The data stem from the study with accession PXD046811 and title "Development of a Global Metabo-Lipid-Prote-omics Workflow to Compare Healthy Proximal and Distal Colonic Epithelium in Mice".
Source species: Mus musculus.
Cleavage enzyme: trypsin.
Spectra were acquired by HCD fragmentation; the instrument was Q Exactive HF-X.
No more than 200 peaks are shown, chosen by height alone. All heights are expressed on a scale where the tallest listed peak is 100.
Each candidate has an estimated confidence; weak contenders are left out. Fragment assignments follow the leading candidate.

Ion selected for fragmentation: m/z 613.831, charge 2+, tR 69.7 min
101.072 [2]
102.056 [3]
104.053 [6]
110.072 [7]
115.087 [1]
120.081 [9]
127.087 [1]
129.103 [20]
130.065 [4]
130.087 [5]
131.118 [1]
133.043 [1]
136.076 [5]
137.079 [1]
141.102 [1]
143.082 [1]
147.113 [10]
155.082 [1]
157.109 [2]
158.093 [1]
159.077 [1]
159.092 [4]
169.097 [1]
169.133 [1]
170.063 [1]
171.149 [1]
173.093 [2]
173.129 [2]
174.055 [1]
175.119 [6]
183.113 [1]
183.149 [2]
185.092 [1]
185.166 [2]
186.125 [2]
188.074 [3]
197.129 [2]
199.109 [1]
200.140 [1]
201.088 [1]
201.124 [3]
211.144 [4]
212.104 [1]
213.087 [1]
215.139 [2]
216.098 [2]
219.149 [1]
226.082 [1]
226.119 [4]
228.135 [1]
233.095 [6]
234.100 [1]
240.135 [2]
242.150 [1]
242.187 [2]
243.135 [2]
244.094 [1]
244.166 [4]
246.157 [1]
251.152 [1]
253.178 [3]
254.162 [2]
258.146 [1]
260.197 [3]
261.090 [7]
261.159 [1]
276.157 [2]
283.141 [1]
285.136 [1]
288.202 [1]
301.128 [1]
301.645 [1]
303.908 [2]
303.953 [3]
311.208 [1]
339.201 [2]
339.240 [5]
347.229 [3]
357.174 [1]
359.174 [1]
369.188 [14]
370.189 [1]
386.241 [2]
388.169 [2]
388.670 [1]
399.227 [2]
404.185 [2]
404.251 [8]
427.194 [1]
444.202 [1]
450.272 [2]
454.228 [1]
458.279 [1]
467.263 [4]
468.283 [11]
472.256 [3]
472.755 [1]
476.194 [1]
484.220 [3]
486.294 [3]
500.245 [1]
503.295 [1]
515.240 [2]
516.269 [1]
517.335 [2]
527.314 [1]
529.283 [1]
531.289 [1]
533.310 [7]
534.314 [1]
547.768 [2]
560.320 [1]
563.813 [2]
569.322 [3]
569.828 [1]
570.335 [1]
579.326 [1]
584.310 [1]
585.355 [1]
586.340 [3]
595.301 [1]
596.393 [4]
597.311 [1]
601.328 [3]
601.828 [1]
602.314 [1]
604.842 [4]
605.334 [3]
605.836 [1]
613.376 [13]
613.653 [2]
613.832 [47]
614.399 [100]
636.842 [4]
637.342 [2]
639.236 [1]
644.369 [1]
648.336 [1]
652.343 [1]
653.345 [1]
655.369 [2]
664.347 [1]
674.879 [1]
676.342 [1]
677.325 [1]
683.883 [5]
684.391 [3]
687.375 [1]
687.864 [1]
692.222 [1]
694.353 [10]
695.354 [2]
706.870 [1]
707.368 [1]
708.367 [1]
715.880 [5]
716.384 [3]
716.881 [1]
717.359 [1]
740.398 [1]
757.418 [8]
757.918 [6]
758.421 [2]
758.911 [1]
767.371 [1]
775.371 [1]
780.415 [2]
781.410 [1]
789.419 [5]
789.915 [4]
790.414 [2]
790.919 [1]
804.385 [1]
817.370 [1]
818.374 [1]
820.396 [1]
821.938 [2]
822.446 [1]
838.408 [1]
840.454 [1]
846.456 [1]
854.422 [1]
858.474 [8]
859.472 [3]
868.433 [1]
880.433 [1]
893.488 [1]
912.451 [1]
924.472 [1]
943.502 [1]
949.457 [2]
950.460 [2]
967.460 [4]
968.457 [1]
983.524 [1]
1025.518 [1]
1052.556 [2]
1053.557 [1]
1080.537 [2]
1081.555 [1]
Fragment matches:
- 129.103: y1-H2O
- 130.087: y1-NH3
- 147.113: y1
- 159.092: W immonium
- 242.187: y2-H2O
- 254.162: b2
- 260.197: y2
- 347.229: y3
- 369.188: b3
- 370.189: b3 isotope
- 533.310: y4
- 534.314: y4 isotope
- 579.326: b5
- 613.832: precursor++
- 648.336: y5
- 676.342: b6-H2O
- 677.325: b6-NH3
- 694.353: b6
- 695.354: b6 isotope
- 840.454: y7-H2O
- 858.474: y7
- 859.472: y7 isotope
- 880.433: b7
- 949.457: b8-H2O
- 950.460: b8-H2O isotope
- 967.460: b8
- 968.457: b8 isotope
Candidate peptides:
#1 RPDPIDWSLK (99%)
Mods: none
Chemical formula: C56H87N15O16
Calculated monoisotopic mass: 1225.6455 Da
Share of listed intensity explained: 25%
Bond coverage: 7 of 9
Neutral mass: 1225.647 Da
Order taken from the database: R1-P2, P4-I5